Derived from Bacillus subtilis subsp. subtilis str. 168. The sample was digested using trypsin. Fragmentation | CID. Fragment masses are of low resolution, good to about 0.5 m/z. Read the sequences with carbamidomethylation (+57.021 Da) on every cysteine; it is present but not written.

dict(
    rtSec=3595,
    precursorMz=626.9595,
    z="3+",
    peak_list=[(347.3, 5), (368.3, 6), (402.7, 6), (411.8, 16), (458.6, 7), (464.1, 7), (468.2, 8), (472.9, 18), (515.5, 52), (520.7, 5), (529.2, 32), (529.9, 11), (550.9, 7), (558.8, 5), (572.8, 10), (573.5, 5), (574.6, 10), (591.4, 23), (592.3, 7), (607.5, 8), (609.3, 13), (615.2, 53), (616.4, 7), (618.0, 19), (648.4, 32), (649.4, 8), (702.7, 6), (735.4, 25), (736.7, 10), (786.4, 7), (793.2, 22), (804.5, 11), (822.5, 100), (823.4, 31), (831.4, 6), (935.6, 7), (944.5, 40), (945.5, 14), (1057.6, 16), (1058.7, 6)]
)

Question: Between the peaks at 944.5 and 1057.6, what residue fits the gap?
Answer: That is a gap of 113.1, so it matches leucine or isoleucine (L/I) (residue mass 113.1).

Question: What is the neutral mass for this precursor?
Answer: Neutral mass = 3 × (m/z − 1.00728) = 1877.857 Da.

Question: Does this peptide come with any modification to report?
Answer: Nope.

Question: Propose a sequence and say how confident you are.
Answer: {"YMGEHVNIISSGDETAR": "99%"}

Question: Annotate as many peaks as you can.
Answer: 347.3 (y(3)), 591.4 (y(5)), 648.4 (y(6)), 735.4 (y(7)), 368.3 (y(7)++), 822.5 (y(8)), 411.8 (y(8)++), 935.6 (y(9)), 793.2 (y(15)++), 831.4 (b(7)), 944.5 (b(8)), 472.9 (b(8)++), 1057.6 (b(9)), 804.5 (y(8)-H2O), 402.7 (y(8)-H2O++), 607.5 (b(11)-H2O++), 529.2 (b(9)++ or y(15)+++), 592.3 (y(5) iso1), 649.4 (y(6) iso1), 823.4 (y(8) iso1), 945.5 (b(8) iso1), 1058.7 (b(9) iso1)

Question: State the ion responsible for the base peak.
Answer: The signal at m/z 822.5 corresponds to y(8), namely the last 8 residues (SSGDETAR), charge 1+.

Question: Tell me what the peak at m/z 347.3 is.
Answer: The peak at m/z 347.3 is y(3): the last 3 residues (TAR), charge 1+.

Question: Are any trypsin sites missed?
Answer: It has none.

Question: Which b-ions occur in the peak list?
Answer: b7, b8 and b9.